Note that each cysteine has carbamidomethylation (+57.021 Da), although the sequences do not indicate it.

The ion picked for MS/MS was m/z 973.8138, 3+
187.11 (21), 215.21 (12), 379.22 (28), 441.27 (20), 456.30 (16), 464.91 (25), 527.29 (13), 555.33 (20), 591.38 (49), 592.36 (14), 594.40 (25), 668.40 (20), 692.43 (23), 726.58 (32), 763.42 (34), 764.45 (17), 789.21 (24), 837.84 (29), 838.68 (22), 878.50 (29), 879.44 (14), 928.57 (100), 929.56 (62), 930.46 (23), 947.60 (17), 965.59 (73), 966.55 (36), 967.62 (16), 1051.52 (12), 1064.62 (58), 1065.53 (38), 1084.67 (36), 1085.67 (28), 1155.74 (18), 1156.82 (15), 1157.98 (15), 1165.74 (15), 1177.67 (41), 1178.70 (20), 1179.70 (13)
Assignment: NGDGLLSHQELTEGLAEAGVPQWDINR
Probability correct: 0.90
Formula: C125H195N37O44
Calculated mass: 2918.4159 Da
Mass error: +1.3 ppm
Organism: Toxoplasma gondii
Order not shown by the fragments: N1-E10, L11-E13, L15-E17, G19-V20, P21-R27
Peak labels:
y7++	464.91
b14++	726.58
y14++	763.42
y16++ or y24+++	878.50
y7	928.57
y7 13C	929.56
b10	1051.52
y9	1084.67
y9 13C	1085.67
y10	1155.74
y10 13C	1156.82

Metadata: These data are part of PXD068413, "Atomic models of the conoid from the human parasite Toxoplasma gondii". Origin (species): Toxoplasma gondii. Digestion: trypsin. Data were collected on Orbitrap Eclipse. Fragments were measured at unit resolution, so match them within 0.5 m/z.